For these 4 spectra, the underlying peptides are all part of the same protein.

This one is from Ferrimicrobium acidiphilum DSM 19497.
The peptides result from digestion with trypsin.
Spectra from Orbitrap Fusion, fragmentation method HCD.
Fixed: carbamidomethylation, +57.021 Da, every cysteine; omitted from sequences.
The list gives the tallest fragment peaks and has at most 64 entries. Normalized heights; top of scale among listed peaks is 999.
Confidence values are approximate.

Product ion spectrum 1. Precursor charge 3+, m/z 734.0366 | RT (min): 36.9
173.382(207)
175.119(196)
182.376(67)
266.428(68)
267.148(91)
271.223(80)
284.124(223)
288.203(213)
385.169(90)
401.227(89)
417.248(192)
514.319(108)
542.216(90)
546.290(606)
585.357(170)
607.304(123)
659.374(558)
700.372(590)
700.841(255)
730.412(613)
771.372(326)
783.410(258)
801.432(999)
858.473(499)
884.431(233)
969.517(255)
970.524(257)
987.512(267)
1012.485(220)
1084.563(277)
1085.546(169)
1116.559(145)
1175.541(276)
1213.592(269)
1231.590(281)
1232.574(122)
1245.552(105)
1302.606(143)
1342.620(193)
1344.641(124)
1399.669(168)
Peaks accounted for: 175.12 y1, 288.20 y2, 417.25 y3, 546.29 y4, 659.37 y5, 730.41 y6, 858.47 y7, 987.51 y8, 1116.56 y9, 1231.59 y10, 1302.61 y11, 1399.67 y12, 514.32 b4, 585.36 b5, 801.43 b7, 969.52 b9, 1084.56 b10, 1213.59 b11, 607.30 b11++, 1342.62 b12, 771.37 b14++, 783.41 b7-H2O, 284.12 int. PAD, 970.52 b9 isotope
First choice: RMILADTPADEEQALEELR
Reliability: secure

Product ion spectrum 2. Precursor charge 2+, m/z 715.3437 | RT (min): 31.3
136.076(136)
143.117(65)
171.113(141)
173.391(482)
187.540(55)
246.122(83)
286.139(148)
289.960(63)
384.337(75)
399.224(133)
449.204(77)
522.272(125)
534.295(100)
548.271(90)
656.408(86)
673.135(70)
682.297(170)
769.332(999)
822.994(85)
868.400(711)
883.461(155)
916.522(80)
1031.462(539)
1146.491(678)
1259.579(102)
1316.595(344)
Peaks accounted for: 522.27 y4, 682.30 y5, 769.33 y6, 868.40 y7, 1031.46 y8, 1146.49 y9, 1259.58 y10, 1316.60 y11, 171.11 b2, 399.22 b4, 143.12 a2, 286.14 int. GLD, 449.20 int. GLDY, 136.08 immonium Y
First choice: IGLDYVSCSPYR
Reliability: secure

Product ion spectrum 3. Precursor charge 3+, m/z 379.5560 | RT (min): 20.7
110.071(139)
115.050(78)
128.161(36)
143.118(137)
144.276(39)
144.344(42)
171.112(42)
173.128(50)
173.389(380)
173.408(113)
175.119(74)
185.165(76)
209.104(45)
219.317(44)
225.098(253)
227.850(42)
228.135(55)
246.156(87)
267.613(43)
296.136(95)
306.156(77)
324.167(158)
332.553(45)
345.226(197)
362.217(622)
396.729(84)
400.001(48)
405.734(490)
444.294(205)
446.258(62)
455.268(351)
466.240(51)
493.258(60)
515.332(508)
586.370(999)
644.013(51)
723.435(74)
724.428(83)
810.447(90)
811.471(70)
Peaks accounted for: 175.12 y1, 246.16 y2, 345.23 y3, 444.29 y4, 515.33 y5, 586.37 y6, 723.44 y7, 362.22 y7++, 405.73 y8++, 455.27 y9++, 115.05 b2, 228.14 b3, 446.26 b10++, 143.12 int. GL-CO, 171.11 int. GL, 209.10 int. HA, 225.10 int. SH, 296.14 int. SHA, 306.16 int. VSH-H2O, 324.17 int. VSH, 110.07 immonium H
First choice: GGLVSHAAVVAR
Reliability: secure

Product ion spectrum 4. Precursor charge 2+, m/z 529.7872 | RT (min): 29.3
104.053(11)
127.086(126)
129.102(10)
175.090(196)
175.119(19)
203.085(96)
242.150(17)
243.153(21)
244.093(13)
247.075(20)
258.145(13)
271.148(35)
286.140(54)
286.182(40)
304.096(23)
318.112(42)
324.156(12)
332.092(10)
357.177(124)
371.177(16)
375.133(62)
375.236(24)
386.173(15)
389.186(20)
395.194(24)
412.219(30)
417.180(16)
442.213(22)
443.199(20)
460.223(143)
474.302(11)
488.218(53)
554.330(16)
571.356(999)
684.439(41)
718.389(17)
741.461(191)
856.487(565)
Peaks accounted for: 175.12 y1, 375.24 y3, 474.30 y4, 571.36 y5, 286.18 y5++, 684.44 y6, 741.46 y7, 856.49 y8, 203.09 b2, 318.11 b3, 375.13 b4, 488.22 b5, 554.33 y5-NH3, 175.09 a2, 460.22 a5, 247.08 int. MD, 286.14 int. DGL, 304.10 int. MDG, 417.18 int. MDGL, 104.05 immonium M
First choice: AMDGLPVTVR
Reliability: secure

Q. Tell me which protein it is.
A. Pyruvate, phosphate dikinase (ppdK, A0A0D8FS54).

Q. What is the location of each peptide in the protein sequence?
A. GGLVSHAAVVAR (450-461), RMILADTPADEEQALEELR (577-595), AMDGLPVTVR (608-617), IGLDYVSCSPYR (846-857).

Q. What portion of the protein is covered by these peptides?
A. Out of 873 residues, 53; that is 6%.